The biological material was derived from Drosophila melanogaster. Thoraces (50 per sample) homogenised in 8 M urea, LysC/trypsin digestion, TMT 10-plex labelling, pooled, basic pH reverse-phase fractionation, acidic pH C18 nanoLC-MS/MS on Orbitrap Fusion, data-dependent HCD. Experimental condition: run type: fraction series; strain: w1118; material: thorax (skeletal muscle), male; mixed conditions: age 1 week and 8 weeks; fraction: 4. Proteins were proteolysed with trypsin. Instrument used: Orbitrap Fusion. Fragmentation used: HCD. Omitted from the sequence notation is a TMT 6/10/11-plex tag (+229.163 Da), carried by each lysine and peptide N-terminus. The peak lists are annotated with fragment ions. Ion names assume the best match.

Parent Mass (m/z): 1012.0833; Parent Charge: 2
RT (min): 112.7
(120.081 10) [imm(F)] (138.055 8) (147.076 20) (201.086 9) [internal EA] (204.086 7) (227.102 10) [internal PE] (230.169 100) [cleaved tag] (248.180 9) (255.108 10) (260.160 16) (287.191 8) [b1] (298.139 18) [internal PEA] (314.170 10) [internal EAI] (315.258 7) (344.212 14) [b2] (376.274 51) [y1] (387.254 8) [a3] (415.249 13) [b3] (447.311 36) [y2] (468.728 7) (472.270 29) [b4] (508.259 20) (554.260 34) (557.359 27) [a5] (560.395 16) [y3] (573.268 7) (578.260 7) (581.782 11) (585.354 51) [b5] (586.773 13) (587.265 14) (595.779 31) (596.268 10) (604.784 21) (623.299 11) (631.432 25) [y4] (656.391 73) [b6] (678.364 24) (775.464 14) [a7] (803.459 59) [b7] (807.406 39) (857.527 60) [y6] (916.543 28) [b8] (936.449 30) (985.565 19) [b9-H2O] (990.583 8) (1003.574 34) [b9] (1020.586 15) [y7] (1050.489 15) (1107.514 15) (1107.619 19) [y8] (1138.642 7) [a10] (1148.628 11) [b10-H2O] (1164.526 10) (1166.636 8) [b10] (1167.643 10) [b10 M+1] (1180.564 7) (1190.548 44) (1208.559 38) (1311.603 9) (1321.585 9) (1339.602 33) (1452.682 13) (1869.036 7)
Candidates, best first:
  GGAGLAFISYPEAIAK: very high
Molecular formula: C89[13C]8H153N19[15N]2O25
Error: -1.7 ppm
Matched intensity: 58%
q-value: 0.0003
Observed mass: 2022.152 Da